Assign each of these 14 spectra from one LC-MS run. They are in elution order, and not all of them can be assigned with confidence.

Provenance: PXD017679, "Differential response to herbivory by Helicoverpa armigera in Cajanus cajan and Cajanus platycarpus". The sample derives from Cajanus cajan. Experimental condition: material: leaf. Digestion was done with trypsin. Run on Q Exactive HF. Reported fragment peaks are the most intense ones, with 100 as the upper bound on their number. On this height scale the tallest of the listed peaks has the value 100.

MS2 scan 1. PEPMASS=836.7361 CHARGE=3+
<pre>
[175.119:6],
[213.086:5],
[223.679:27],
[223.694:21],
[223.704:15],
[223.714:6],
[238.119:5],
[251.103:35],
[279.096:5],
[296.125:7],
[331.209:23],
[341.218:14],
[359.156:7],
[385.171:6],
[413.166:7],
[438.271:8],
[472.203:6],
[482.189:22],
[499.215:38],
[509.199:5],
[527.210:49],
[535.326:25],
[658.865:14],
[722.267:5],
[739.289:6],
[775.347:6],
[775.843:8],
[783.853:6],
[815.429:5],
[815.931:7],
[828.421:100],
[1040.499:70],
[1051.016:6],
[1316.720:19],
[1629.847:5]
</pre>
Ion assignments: 251.103 a2+; 279.096 b2+; 341.218 y3+; 385.171 ASEP internal; 438.271 y4+; 472.203 PSASE internal; 535.326 y5+; 658.865 y13++; 783.853 b15-H2O++; 815.429 y16++; 815.931 y16++ iso1; 1051.016 y21++; 1316.720 y13+; 1629.847 y16+
Candidate peptides:
- DYQPSASEPSEPPAKETSAPPPPK picked at isotope +1 (0.90)
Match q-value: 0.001 | Order taken from the database: D1-Y2, P4-E8, P9-E11, P12-A19, P22-K24

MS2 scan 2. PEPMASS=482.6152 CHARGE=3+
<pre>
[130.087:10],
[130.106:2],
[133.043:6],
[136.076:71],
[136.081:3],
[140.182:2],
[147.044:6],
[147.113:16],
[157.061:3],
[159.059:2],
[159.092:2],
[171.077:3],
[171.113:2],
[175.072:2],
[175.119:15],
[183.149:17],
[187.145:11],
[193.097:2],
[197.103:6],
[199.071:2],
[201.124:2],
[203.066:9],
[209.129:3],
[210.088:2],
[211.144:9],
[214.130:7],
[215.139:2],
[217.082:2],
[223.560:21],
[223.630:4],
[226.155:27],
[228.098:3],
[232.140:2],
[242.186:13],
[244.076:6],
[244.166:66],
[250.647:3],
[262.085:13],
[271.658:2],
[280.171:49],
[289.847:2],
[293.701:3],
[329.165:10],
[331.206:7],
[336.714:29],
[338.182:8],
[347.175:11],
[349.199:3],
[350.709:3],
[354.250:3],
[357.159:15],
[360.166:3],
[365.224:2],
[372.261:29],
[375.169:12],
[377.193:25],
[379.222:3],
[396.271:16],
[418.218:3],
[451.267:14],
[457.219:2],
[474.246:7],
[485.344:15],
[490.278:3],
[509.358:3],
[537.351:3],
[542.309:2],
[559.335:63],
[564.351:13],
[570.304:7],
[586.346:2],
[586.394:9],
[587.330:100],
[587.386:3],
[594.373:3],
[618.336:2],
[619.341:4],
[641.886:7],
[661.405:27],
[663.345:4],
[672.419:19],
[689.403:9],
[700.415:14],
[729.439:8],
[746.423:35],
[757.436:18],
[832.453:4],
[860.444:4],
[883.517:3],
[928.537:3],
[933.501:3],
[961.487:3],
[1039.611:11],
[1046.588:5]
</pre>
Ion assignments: 130.087 y1-NH3+; 136.076 imm(Y); 147.113 y1+; 171.113 LG internal; 183.149 PL-CO internal; 187.145 TI-CO internal; 193.097 a2+; 211.144 PL internal; 214.130 GR internal; 215.139 TI internal; 226.155 y2-H2O+; 242.186 IK internal; 244.076 GCT-H2O internal; 244.166 y2+; 262.085 GCT internal; 293.701 y5++; 349.199 a3+; 350.709 b6++; 354.250 y3-H2O+; 360.166 b3-NH3+; 372.261 y3+; 375.169 LGCT internal; 377.193 b3+; 379.222 b7++; 457.219 b4-NH3+; 474.246 b4+; 485.344 y4+; 559.335 a5+; 570.304 b5-NH3+; 586.394 y5+; 587.330 b5+; 641.886 y12++; 672.419 a6+; 689.403 y6+; 700.415 b6+; 729.439 a7+; 746.423 y7+; 757.436 b7+; 832.453 a8+; 860.444 b8+; 933.501 a9+; 961.487 b9+
Candidate peptides:
- YGRPLLGCTIKPK (0.99)
Error: +0.9 ppm | Order taken from the database: G2-R3

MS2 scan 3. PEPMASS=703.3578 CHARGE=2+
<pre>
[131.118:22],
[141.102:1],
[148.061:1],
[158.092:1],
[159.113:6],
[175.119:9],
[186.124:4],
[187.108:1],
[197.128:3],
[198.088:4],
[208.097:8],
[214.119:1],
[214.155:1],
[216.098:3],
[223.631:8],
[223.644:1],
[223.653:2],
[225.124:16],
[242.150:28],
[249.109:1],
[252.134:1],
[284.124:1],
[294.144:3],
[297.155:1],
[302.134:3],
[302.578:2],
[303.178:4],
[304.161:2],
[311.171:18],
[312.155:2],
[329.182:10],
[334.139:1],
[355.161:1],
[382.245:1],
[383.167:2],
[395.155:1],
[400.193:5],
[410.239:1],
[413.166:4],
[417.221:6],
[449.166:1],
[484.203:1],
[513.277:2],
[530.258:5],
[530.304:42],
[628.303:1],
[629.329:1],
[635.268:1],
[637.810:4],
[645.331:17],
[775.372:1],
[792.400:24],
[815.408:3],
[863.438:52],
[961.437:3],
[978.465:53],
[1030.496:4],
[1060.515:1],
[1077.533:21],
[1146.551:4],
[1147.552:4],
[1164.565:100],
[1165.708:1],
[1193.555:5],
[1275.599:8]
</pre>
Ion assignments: -
Candidate peptides: none found

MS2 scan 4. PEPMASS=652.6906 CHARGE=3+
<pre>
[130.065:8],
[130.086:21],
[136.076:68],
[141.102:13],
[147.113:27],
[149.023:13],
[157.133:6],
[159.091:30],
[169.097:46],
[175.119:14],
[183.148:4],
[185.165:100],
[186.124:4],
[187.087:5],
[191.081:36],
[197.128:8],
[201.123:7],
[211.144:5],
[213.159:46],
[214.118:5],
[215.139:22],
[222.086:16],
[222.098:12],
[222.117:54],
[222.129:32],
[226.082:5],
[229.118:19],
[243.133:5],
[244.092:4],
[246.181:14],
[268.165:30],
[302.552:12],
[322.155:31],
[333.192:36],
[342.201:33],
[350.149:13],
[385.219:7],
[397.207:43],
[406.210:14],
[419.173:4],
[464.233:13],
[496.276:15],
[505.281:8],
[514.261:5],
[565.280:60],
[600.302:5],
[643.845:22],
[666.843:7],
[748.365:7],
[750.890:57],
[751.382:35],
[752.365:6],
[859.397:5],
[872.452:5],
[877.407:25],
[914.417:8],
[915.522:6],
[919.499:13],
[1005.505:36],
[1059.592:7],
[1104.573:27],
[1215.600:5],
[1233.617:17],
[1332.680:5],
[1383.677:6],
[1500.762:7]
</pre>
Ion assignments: 130.086 y1-NH3+; 147.113 y1+; 185.165 a2+; 213.159 b2+; 246.181 y2+; 268.165 PAV internal; 342.201 b3+; 397.207 PAVE internal; 406.210 y3+; 496.276 PAVEV internal; 505.281 y4+; 666.843 y11++; 748.365 y6+; 750.890 y13++; 859.397 y7-H2O+; 877.407 y7+; 1005.505 y8+; 1104.573 y9+; 1215.600 y10-H2O+; 1233.617 y10+; 1332.680 y11+; 1500.762 y13+
Candidate peptides:
- LVEIPAVEVKENEVC(+57.02)VK picked at isotope +1 (0.99)
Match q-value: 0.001 | Order taken from the database: L1-V2, P5-A6, N12-E13

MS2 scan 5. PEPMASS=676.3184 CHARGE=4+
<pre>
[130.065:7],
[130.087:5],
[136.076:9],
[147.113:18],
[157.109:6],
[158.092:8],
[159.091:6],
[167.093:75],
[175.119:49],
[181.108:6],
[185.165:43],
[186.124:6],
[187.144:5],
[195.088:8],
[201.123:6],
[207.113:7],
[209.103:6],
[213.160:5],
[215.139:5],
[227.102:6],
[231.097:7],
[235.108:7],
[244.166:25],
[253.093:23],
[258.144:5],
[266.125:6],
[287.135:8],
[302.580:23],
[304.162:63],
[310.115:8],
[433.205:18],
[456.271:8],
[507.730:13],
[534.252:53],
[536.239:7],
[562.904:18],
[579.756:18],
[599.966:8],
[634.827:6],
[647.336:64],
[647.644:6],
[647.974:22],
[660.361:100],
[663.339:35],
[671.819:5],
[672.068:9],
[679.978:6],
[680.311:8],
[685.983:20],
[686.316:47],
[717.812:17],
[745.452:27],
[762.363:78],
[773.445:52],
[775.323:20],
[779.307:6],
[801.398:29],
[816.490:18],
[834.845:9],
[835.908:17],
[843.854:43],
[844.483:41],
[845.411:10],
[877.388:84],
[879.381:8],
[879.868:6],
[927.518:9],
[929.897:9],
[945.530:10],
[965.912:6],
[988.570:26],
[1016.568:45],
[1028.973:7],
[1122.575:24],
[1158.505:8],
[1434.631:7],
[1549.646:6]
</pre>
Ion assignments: 157.109 y1-H2O+; 158.092 y1-NH3+; 159.091 imm(W); 175.119 y1+; 181.108 AH-CO internal; 187.144 IT-CO internal; 209.103 AH internal; 215.139 IT internal; 231.097 TE internal; 253.093 HD internal; 287.135 y2-NH3+; 304.162 y2+; 310.115 H(+57.02)D internal; 433.205 y3+; 456.271 b3+; 534.252 y4+; 536.239 y8++; 562.904 y13+++; 579.756 y9++; 634.827 b11++; 647.336 y5+; 647.644 b16+++; 660.361 b5+; 671.819 prec-H2O++++; 672.068 prec-NH3++++; 685.983 b17+++; 686.316 b17+++ iso1; 717.812 y11++; 745.452 a6+; 762.363 y6+; 773.445 b6+; 775.323 y12++; 816.490 a7+; 834.845 y13-H2O++; 843.854 y13++; 844.483 b7+; 877.388 y7+; 927.518 b8-H2O+; 929.897 y15++; 945.530 b8+; 988.570 a9+; 1016.568 b9+; 1158.505 y9+; 1549.646 y12+
Candidate peptides:
- RIWFGIATAHDFESH(+57.02)DDITEER (0.70)
- other (0.30)

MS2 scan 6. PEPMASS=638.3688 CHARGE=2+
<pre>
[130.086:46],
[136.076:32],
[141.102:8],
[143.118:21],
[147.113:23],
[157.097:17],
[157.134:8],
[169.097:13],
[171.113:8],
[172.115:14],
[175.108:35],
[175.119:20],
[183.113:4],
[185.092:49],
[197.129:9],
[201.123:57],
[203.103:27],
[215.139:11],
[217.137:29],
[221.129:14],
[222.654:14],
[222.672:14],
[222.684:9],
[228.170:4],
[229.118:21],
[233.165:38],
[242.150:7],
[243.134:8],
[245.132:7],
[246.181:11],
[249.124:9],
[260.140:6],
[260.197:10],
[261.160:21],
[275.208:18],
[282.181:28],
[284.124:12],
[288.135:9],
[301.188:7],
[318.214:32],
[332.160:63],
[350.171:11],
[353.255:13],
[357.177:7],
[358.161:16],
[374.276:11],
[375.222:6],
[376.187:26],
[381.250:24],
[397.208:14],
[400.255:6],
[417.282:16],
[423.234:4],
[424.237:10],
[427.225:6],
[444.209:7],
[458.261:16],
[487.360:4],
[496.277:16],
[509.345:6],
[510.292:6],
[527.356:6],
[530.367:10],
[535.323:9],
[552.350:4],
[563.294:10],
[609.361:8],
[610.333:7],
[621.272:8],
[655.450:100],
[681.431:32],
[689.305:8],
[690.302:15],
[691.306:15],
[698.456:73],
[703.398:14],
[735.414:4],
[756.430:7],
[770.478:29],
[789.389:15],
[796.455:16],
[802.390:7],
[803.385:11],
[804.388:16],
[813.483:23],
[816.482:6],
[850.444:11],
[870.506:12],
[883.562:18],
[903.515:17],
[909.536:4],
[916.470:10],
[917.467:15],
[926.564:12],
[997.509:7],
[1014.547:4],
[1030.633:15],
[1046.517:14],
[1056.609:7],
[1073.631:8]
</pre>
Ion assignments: 130.086 y1-NH3+; 147.113 y1+; 175.108 a2+; 185.092 b2-H2O+; 203.103 b2+; 282.181 PAL internal; 284.124 DPA internal; 301.188 y2-NH3+; 318.214 y2+; 332.160 b3-H2O+; 350.171 b3+; 376.187 FLD internal; 381.250 PALV internal; 397.208 LDPA internal; 400.255 y3-NH3+; 417.282 y3+; 530.367 y4+; 552.350 PALVK(+43.01) internal; 681.431 y6-NH3+; 698.456 y6+; 796.455 y7-NH3+; 813.483 y7+; 909.536 y8-NH3+; 926.564 y8+; 1056.609 y9-NH3+; 1073.631 y9+
Candidate peptides:
- TTFLDPALVK(+43.01)K (0.90)
Error: -0.3 ppm | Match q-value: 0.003 | Order taken from the database: P6-A7

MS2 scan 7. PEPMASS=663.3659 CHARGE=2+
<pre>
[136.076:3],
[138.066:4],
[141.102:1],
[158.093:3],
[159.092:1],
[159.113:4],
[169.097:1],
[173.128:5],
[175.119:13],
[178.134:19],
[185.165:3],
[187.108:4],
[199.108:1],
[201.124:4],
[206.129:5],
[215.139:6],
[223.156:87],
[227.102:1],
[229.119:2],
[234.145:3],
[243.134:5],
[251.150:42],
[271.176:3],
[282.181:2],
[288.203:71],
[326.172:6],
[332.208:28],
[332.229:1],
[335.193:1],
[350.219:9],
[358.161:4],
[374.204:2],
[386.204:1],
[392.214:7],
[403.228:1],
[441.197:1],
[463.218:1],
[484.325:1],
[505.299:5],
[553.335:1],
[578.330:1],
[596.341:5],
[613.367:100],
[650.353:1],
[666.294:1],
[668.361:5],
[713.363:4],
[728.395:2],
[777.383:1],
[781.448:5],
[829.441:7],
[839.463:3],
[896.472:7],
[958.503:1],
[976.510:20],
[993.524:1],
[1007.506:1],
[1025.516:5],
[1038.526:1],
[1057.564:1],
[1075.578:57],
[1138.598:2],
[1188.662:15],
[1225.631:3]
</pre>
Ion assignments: -
Candidate peptides: unassigned

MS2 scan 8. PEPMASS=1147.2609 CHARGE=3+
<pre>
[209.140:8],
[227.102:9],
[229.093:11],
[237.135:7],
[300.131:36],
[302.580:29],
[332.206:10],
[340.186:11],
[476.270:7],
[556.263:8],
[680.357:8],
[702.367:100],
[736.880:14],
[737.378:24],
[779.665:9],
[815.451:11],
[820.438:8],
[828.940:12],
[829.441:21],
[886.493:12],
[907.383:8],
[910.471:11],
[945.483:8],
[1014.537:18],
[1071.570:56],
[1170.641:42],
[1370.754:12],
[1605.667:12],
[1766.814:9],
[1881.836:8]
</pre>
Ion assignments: -
Candidate peptides: unassigned

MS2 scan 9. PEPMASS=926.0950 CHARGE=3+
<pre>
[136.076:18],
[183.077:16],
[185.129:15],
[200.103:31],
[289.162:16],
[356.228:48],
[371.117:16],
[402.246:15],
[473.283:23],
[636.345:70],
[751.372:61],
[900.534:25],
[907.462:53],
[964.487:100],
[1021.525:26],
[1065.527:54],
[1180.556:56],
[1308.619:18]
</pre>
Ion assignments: 136.076 imm(Y); 183.077 b2-NH3+; 185.129 AL internal; 200.103 b2+; 289.162 y2+; 402.246 y3+; 473.283 y4+; 636.345 y5+; 751.372 y6+; 907.462 y8+; 964.487 y9+; 1065.527 y10+; 1180.556 y11+; 1308.619 y13+
Candidate peptides:
- AQAQGLETNGFSFDGADTGGVDYALNR picked at isotope +2 (0.90)
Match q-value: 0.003 | Order taken from the database: A1-Q2, A3-D14, G15-A16, G20-V21, N26-R27

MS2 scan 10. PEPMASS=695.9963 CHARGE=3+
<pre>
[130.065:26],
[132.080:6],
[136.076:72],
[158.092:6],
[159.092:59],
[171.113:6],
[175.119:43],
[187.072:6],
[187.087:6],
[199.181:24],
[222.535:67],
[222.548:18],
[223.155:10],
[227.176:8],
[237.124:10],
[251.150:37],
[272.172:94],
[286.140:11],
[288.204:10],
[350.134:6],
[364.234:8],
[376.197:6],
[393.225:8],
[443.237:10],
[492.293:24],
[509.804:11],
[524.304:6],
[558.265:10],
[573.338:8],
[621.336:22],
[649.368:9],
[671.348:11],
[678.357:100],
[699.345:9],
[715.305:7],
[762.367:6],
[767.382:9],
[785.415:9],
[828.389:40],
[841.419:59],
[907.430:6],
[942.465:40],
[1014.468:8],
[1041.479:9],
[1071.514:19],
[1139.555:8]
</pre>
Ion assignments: 136.076 imm(Y); 158.092 y1-NH3+; 159.092 imm(W); 171.113 LG internal; 175.119 y1+; 187.072 GE internal; 223.155 a2+; 251.150 b2+; 286.140 LGD internal; 350.134 YGE internal; 364.234 b3+; 376.197 y3-NH3+; 393.225 y3+; 492.293 y4+; 621.336 y5+; 671.348 a6+; 678.357 y6+; 699.345 b6+; 828.389 b7+; 841.419 y7+; 942.465 y8+; 1014.468 b8+; 1071.514 y9+
Candidate peptides:
- LHLGDYEWETYGEVFAR picked at isotope +1 (0.99)
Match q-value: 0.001 | Order taken from the database: L1-H2, G4-Y6, F15-A16

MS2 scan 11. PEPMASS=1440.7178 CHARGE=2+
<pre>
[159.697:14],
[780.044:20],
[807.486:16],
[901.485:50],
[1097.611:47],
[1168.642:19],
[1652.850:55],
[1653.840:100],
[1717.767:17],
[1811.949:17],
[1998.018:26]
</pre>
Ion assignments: 901.485 y7+; 1097.611 y9+; 1168.642 y10+; 1652.850 y15+; 1653.840 y15+ iso1
Candidate peptides:
- GPTADGDLGVSVSAPGC(+57.02)AVAPVPTWTLQR picked at isotope +1 (0.60)
- other (0.40)

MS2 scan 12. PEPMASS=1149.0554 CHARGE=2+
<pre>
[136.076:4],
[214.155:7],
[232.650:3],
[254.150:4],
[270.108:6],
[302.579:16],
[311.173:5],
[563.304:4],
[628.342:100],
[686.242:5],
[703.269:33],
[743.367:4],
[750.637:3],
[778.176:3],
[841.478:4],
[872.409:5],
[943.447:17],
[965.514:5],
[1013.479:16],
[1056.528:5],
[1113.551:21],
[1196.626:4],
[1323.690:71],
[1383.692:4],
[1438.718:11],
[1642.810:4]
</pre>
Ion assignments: 254.150 b3-H2O+; 270.108 PGD internal; 628.342 y5+; 743.367 y6+; 872.409 y7+; 943.447 y8+; 1013.479 y19++; 1056.528 y9+; 1113.551 y10+; 1323.690 y12+; 1438.718 y13+; 1642.810 y15+
Candidate peptides:
- GTLPGDNGFDPLGLAEDPENLR (0.90)
Error: -0.4 ppm | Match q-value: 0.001 | Order taken from the database: G1-L3, P4-N7, G8-F9, P11-L12, P18-R22

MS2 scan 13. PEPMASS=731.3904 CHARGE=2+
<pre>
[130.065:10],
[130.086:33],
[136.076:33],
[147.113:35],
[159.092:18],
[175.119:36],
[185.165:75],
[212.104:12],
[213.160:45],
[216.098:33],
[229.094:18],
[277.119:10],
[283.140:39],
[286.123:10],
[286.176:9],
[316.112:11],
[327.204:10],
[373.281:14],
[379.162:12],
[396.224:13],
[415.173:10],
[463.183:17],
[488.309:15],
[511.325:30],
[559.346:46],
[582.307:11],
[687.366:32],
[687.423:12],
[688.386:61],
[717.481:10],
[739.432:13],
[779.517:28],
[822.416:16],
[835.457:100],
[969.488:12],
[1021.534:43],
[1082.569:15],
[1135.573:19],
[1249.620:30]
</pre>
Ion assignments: -
Candidate peptides: not identified

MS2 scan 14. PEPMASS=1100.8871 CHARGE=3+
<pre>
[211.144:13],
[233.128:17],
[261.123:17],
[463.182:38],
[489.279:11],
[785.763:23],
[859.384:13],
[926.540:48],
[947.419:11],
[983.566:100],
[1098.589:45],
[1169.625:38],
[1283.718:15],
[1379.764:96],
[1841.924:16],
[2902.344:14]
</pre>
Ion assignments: 211.144 PL internal; 233.128 PY-CO internal; 261.123 PY internal; 463.182 PYSD internal; 489.279 y5+; 926.540 y9+; 947.419 b9+; 983.566 y10+; 1098.589 y11+; 1169.625 y12+; 1379.764 y14+; 1841.924 y18+
Candidate peptides:
- VLDSC(+57.02)GSDIIELGVPYSDPLADGPVIQAAATR picked at isotope +1 (0.90)
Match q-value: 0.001 | Order taken from the database: V1-I9, I10-V14, P15-D18, P19-L20, P24-Q27, A28-R32